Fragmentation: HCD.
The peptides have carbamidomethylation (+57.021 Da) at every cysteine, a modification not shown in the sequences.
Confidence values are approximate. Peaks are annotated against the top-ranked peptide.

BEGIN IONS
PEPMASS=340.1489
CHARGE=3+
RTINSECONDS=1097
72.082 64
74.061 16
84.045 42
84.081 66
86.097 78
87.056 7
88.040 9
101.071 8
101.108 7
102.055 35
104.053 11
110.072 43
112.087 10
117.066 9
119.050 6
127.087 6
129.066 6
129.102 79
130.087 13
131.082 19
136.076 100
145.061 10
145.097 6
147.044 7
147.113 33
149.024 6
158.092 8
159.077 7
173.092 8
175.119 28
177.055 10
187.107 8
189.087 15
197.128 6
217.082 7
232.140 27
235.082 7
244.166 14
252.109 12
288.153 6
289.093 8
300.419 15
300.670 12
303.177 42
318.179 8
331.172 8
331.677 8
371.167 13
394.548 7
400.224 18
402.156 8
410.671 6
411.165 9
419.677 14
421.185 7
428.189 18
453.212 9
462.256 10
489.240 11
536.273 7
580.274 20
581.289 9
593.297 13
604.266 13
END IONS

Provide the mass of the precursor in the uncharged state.
1017.425 Da, from (m/z − 1.00728) × 3.

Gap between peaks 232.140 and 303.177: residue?
The observed gap, 71.037, agrees with the residue mass of alanine (A), 71.037.

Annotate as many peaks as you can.
y1: 175.119
y2: 232.140
y3: 303.177
y5: 489.240
y6: 604.266
y7++: 371.167
y8++: 428.189
y1-NH3: 158.092
y8-NH3++: 419.677
Imm-E-H2O: 84.045
Imm-N: 87.056
Imm-D: 88.040
Imm-E: 102.055
Imm-H: 110.072
Imm-R-NH3: 112.087
Imm-Y: 136.076

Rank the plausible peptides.
#1 YNHDGEAGR, 99%

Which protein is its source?
Protein misato homolog 1 (MSTO1, Q9BUK6), residues 183 to 191.